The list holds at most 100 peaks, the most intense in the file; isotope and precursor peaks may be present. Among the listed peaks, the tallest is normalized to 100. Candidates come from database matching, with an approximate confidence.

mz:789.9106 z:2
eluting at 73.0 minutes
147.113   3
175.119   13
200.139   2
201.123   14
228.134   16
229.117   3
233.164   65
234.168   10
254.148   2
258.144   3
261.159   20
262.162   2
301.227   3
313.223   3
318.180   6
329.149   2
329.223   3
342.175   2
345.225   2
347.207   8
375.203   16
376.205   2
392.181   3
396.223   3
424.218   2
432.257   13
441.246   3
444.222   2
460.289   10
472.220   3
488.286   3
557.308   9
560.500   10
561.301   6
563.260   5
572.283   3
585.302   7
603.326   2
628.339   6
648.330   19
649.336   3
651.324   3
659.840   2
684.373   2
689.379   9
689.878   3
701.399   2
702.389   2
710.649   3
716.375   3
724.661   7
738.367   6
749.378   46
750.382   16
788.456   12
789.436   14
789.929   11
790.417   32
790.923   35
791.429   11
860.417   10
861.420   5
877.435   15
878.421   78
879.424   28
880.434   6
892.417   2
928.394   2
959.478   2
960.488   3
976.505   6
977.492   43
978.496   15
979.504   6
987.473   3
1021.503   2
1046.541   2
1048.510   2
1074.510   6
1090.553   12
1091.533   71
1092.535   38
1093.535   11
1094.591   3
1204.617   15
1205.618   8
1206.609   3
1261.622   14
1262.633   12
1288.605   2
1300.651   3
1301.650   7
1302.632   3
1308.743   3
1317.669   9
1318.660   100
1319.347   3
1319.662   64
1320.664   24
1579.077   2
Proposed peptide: FIGGLNVQ(+0.98)TSESGLR
Confidence in the match: 0.98
Next best: none
Mods: deamidation on Q8 | Monoisotopic mass: 1577.8049 Da | Precursor error: +1.1 ppm | Intensity explained: 73% | Protein's organism: Homo sapiens | Measured neutral mass: 1577.807 Da | Residues whose order the peaks leave open: G13-L14
Peak assignments: y1 = 175.12; internal-LN-28 = 200.14; internal-VQ(+0.98)-28 = 201.12; internal-LN = 228.13; internal-VQ(+0.98) = 229.12; a2 = 233.16; a2 isotope = 234.17; internal-SGL = 258.14; b2 = 261.16; b2 isotope = 262.16; b3 = 318.18; internal-GGLN = 342.18; y3 = 345.23; a4 = 347.21; b4 = 375.20; b4 isotope = 376.21; y4 = 432.26; a5 = 460.29; b5 = 488.29; y5 = 561.30; b6-17 = 585.30; y6 = 648.33; y6 isotope = 649.34; y13-17^2 = 651.32; y13^2 = 659.84; b7-17 = 684.37; b7 = 701.40; y14^2 = 716.38; y7 = 749.38; y7 isotope = 750.38; y8-18 = 860.42; y8-18 isotope = 861.42; y8 = 878.42; y8 isotope = 879.42; y8 2nd isotope = 880.43; y9-18 = 959.48; y9-18 isotope = 960.49; y9 = 977.49; y9 isotope = 978.50; y9 2nd isotope = 979.50; y10-17 = 1074.51; y10 = 1091.53; y10 isotope = 1092.54; y10 2nd isotope = 1093.54; y11 = 1204.62; y11 isotope = 1205.62; y13-18 = 1300.65; y13 = 1318.66; y13 isotope = 1319.66; y13 2nd isotope = 1320.66

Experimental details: The biological source of the sample is Homo sapiens. Sample details: strain: NB4; material: cells; medium: RPMI-1640; method: label-free nanoLC-MS/MS, Q Exactive, Top10 HCD. Note that fragmentation was by HCD.